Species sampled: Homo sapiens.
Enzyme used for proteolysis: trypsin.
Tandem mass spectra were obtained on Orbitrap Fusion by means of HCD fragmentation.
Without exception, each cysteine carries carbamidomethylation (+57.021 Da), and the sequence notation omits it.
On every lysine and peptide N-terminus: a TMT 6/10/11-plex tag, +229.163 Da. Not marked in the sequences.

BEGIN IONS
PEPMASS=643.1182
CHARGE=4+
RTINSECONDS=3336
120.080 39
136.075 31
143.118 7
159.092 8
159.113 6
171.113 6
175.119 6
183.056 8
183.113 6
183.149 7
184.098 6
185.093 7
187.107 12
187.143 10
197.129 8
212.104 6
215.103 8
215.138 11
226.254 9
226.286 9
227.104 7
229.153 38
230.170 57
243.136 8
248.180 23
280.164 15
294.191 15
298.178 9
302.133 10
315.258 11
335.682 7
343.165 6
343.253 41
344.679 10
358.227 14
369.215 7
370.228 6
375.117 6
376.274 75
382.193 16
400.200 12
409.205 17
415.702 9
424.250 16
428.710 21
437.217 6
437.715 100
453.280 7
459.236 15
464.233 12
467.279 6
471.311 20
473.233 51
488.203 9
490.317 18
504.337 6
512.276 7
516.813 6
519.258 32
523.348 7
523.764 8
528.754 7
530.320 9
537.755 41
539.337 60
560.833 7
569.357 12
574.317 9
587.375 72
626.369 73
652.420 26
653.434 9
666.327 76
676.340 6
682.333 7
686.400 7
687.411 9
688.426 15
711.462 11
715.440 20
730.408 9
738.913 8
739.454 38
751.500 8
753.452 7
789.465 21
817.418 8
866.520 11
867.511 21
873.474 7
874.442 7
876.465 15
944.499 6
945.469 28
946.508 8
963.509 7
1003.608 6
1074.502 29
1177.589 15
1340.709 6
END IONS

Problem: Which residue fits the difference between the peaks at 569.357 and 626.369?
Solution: The spacing of 57.012 matches glycine (G), whose residue mass is 57.021.

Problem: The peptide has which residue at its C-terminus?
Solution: Lysine, i.e. K.

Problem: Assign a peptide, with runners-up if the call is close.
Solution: IPEGIQVDSDGLITITTPNK (99%)

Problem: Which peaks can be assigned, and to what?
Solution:
230.170  cleaved tag
294.191  y3++
302.133  int(VDS)
315.258  a1
343.253  b1
375.117  int(DSDG)
376.274  y1
490.317  y2
569.357  b3
587.375  y3
626.369  b4
688.426  y4
711.462  a5
739.454  b5
789.465  y5
867.511  b6
1003.608  y7
1340.709  b11

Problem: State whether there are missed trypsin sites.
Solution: No, none.

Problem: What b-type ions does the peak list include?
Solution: b1, b3, b4, b5, b6 and b11.